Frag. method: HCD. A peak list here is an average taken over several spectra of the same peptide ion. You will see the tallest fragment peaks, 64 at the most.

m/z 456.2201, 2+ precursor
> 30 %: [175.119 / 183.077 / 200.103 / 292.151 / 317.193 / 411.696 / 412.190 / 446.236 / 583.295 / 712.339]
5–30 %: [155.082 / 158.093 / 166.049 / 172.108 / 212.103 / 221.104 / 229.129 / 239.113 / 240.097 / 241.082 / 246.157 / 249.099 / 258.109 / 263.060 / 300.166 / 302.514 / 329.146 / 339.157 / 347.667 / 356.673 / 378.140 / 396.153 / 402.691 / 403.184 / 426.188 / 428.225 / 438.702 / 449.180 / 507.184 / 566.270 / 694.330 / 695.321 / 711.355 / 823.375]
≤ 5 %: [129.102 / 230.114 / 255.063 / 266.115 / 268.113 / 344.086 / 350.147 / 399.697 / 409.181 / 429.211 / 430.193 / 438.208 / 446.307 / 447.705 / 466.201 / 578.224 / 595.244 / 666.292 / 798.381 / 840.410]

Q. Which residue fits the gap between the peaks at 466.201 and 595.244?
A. gap=129.043; residue=glutamate (E); residue mass=129.043

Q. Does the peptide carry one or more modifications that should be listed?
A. Modifications to report: none.

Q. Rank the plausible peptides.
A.
* AQEHEAAR | 99%

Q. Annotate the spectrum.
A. y1-NH3+ (158.093), a2+ (172.108), y1+ (175.119), b2-NH3+ (183.077), b2+ (200.103), y2-NH3+ (229.129), internal QE-CO (230.114), internal QE-H2O (240.097), y2+ (246.157), internal QE (258.109), y5++ (292.151), y3-NH3+ (300.166), y3+ (317.193), b3+ (329.146), y6-H2O++ (347.667), y6++ (356.673), internal EHE-H2O (378.140), internal EHE (396.153), internal HEAA (409.181), y7-H2O++ (411.696), y7-NH3++ (412.190), y4-H2O+ (428.225), y4-NH3+ (429.211), a4+ (438.208), y4+ (446.236), parent-NH3++ (447.705), b4-NH3+ (449.180), b4+ (466.201), y5-NH3+ (566.270), b5-NH3+ (578.224), y5+ (583.295), b5+ (595.244), y6-H2O+ (694.330), y6+ (712.339), y7-NH3+ (823.375)

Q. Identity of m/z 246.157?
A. The identity of the m/z 246.157 peak is y2+: the last 2 residues (AR), charge 1+.

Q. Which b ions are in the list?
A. b2, b3, b4 and b5.

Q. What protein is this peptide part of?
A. Cell division protein ZipA (zipA, P77173), residues 78 to 85.

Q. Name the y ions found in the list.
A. y1, y2, y3, y4, y5 and y6.